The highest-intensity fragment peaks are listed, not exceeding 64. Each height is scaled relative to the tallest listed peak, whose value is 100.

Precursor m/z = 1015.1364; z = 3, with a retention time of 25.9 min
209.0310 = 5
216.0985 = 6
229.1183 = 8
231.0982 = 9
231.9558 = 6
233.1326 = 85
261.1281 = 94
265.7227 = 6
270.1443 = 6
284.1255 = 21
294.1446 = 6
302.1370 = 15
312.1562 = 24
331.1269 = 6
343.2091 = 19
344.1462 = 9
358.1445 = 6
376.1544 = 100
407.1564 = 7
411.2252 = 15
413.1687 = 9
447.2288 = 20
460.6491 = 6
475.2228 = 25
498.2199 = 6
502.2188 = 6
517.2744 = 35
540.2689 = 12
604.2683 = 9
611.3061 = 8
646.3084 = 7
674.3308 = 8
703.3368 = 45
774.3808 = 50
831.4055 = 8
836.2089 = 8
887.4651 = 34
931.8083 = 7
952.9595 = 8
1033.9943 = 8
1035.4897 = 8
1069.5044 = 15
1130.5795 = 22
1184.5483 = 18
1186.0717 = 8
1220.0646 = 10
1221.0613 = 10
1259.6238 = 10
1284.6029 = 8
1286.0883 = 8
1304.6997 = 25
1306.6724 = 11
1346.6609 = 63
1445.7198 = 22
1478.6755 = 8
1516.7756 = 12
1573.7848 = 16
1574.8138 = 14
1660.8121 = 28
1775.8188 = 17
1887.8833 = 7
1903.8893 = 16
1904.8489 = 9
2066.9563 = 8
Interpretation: M(ox)LDVEATEAYQDSGAVSEDKLAGESSPAR with an M+1 precursor
Certainty: 99%
Chemical formula: C125H200N34O52S
Monoisotopic mass: 3041.3772 Da
Share of listed intensity explained: 82%
Bonds covered: 22 of 28
From protein: Putative Cell division protein DivIVA (NITMOv2_0633, A0A0K2G888)
Organism: Nitrospira moscoviensis
Neutral mass: 3042.387 Da (M+1 peak)
Order not shown by the fragments: M1-L2, T7-E8, D19-K20, P27-R29
Ions assigned: int SGA (216.0985), int LD (229.1183), int TE (231.0982), a_2 (233.1326), b_2 (261.1281), int EAT-H2O (284.1255), int EAT (302.1370), b_3-CH4SO (312.1562), int QDS (331.1269), y_3 (343.2091), int DVE (344.1462), b_3-H2O (358.1445), b_3 (376.1544), int YQD (407.1564), b_4-CH4SO (411.2252), a_4 (447.2288), b_4 (475.2228), y_5 (517.2744), b_5-CH4SO (540.2689), b_5 (604.2683), b_6-CH4SO (611.3061), y_6 (646.3084), y_7 (703.3368), y_8 (774.3808), y_9 (887.4651), y_20++ (1033.9943), y_21++ (1069.5044), y_11 (1130.5795), y_23++ (1184.5483), y_24++ (1220.0646), y_12 (1259.6238), y_25++ (1284.6029), y_13 (1346.6609), y_14 (1445.7198), y_15 (1516.7756), y_16 (1573.7848), y_17 (1660.8121), y_18 (1775.8188), y_19 (1903.8893), y_20 (2066.9563)

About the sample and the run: Species of origin: Nitrospira moscoviensis. Sample details: strain: M-1; genome: NZ_CP011801.1; material: cells; medium: NOB mineral salts medium with nitrite; setting: membrane bioreactor, steady state; extract: membrane protein fraction (DDM solubilised). Proteolysis was carried out with trypsin. Instrument of acquisition: Q Exactive.